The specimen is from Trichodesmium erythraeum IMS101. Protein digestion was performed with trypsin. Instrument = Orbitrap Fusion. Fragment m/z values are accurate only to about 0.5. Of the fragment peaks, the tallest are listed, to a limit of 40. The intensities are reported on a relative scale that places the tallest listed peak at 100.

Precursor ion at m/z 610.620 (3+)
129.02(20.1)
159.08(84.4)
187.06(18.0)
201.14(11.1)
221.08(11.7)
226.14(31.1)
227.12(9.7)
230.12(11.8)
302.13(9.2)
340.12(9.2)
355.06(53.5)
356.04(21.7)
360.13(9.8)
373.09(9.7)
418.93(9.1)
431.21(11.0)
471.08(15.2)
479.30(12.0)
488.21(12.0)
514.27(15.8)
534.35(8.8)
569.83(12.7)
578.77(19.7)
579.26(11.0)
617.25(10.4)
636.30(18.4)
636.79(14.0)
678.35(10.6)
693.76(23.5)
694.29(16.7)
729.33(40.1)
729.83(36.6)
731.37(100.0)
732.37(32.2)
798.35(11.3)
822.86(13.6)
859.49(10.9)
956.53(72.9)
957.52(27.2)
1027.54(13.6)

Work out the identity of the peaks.
731.37: y6, 859.49: y7 +K, 956.53: y8 +P, 1027.54: y9 +A, 514.27: y9 2+, 578.77: y10 2+ +E, 636.30: y11 2+ +D, 693.76: y12 2+ +D, 729.33: y13 2+ +A, 822.86: y14 2+ +W, 187.06: b2 +DA, 373.09: b3 +W, 617.25: y5-NH3, 569.83: y10-H2O 2+, 355.06: b3-H2O, 159.08: Imm-W, 732.37: y6 13C, 957.52: y8 13C

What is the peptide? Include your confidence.
DAWADDEAPKPYQAPR
Certainty: very high

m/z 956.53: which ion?
The peak at m/z 956.53 is y8: the last 8 residues (PKPYQAPR), charge 1+.